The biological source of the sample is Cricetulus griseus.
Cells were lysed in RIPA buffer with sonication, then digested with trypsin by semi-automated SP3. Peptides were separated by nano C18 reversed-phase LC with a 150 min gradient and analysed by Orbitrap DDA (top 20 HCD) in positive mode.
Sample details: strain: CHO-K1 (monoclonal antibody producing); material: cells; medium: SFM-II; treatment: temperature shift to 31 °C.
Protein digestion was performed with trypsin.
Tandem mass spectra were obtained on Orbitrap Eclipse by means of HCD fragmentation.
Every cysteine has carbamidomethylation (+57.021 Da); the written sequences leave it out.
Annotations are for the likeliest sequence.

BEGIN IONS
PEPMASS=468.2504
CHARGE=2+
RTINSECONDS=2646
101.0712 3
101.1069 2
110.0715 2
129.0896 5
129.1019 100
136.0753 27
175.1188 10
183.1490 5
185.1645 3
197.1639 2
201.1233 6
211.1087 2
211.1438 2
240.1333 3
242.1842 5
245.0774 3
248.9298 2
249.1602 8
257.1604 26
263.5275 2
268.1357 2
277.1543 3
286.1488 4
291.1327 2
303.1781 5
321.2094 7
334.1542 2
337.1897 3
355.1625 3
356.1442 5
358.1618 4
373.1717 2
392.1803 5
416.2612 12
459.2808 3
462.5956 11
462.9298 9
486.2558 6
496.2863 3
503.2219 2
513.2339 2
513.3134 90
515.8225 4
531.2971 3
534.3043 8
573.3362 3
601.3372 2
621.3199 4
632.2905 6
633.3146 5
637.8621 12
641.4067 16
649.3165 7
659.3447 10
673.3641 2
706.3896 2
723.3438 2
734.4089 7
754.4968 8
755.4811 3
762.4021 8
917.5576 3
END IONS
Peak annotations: {"175.12": "y1", "303.18": "y2", "416.26": "y3", "531.30": "y4", "659.34": "y5", "277.15": "b2", "633.31": "b5", "286.15": "y2-NH3", "503.22": "b4-NH3", "249.16": "a2", "101.07": "imm. Q", "136.08": "imm. Y"}
Assignment: YLQDLQR (prob. 0.98)
Molecular formula: C41H66N12O13
Calculated mass: 934.4872 Da
Precursor error: -1.0 ppm
Share of listed intensity explained: 18%
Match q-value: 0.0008
Protein match: BMS1, ribosome biogenesis factor (Bms1, G3HKS8)
Organism: Cricetulus griseus
Observed mass: 934.486 Da
Residues the ladder does not order: Y1-L2
Apparently also in the isolation window: KEDLYLKPIQR, charge 3, m/z 468.27; its peaks: b3 373.17, b4 486.26, y4 513.31, y5 641.41, b5 649.32, y6 754.50, b6 762.40, y7 917.56